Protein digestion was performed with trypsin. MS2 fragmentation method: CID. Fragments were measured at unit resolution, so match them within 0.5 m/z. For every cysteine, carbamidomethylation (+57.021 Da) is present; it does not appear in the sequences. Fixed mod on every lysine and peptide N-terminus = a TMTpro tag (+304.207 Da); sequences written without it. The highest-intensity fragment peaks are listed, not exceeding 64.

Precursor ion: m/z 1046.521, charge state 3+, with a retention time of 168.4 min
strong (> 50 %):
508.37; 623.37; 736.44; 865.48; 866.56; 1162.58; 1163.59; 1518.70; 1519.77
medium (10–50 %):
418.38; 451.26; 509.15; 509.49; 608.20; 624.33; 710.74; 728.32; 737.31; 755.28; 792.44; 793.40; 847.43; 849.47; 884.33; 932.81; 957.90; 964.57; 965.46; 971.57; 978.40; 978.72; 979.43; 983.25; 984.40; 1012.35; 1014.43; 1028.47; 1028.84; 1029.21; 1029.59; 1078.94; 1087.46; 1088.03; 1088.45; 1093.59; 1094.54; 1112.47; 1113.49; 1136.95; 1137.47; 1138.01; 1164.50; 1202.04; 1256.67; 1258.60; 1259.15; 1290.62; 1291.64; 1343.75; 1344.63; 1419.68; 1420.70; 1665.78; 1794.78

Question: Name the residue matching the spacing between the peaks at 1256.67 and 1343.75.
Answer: A residue mass of 87.03, that of serine (S), matches the observed gap of 87.08.

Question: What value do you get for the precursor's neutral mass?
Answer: 3136.541 Da = 3 × (m/z − 1.00728).

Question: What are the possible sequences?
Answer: {"LCDVGEAIQEVM(ox)ESYEVEIDGK": "99%"}

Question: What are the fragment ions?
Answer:
- 451.26: y1
- 508.37: y2
- 623.37: y3
- 736.44: y4
- 865.48: y5
- 964.57: y6
- 1093.59: y7
- 1256.67: y8
- 1343.75: y9
- 418.38: b1
- 792.44: b4
- 849.47: b5
- 978.40: b6
- 1162.58: b8
- 1290.62: b9
- 1419.68: b10
- 1518.70: b11
- 1665.78: b12
- 1794.78: b13
- 1087.46: b16(2+)
- 1137.47: b17(2+)
- 1202.04: b18(2+)
- 847.43: y5-H2O
- 624.33: y3 iso1
- 737.31: y4 iso1
- 965.46: y6 iso1
- 1094.54: y7 iso1
- 1163.59: b8 iso1
- 1291.64: b9 iso1
- 1344.63: y9 iso1
- 1420.70: b10 iso1
- 1519.77: b11 iso1